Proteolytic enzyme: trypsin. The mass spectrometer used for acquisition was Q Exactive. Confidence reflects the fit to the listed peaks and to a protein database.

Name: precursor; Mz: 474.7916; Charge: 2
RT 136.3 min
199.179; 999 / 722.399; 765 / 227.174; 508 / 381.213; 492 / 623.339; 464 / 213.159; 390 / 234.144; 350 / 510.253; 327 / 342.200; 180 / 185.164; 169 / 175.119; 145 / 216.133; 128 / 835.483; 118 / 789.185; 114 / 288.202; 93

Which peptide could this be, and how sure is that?
LLVLEFSK (confidence 90%)

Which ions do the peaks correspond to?
234.144 [y(2)]; 381.213 [y(3)]; 510.253 [y(4)]; 623.339 [y(5)]; 722.399 [y(6)]; 835.483 [y(7)]; 227.174 [b(2)]; 216.133 [y(2)-H2O]; 199.179 [a(2)]; 185.164 [internal LV-CO]; 213.159 [internal LV]; 342.200 [internal VLE]

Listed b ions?
b2.